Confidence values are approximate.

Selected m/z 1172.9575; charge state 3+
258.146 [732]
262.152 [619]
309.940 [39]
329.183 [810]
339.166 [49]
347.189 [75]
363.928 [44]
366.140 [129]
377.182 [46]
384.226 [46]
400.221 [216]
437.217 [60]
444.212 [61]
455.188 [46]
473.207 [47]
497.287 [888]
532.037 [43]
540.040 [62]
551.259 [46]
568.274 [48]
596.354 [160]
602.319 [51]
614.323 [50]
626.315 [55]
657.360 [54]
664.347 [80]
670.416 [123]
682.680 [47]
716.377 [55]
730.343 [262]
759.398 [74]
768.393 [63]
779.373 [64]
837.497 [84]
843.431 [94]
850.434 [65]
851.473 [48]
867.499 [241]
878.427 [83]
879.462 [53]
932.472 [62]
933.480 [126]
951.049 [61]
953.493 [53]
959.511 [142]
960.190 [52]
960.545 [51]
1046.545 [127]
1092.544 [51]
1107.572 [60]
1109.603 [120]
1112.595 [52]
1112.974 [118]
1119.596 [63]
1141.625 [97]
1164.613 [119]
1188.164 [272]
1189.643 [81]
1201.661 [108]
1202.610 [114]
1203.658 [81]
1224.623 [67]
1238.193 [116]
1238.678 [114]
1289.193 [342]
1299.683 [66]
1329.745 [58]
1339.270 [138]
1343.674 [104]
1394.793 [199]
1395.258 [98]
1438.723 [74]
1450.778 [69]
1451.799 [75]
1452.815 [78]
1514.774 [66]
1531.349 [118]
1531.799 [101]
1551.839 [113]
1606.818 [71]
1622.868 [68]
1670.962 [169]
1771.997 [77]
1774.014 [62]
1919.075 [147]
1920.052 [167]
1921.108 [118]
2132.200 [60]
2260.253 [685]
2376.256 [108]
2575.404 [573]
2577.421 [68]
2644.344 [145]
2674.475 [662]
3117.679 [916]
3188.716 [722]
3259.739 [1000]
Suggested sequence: (cam)-SIAAGGTDIVTVDGANVFTGGLNNYLLRPIIAEK
P(correct): 0.35
Fragment ions:
b2: 258.146
b3: 329.183
y3: 347.189
b4: 400.221
y6: 670.416
b8: 730.343
b9: 843.431
y17-H2O^2: 951.049
y27^2: 1451.799
y15: 1670.962
y16: 1771.997
y17: 1919.075
y19: 2132.200
y21: 2260.253
y24: 2575.404
y25: 2674.475
y30: 3117.679
y31: 3188.716
y32: 3259.739

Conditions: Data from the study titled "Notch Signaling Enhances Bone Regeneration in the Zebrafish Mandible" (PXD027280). The biological material was derived from Danio rerio. Sample details: material: regenerating mandible tissue. The protease here was trypsin. Measurements were performed with Q Exactive HF as the instrument. Multiply charged fragments may be listed at their singly charged m/z, since the data were charge-deconvoluted.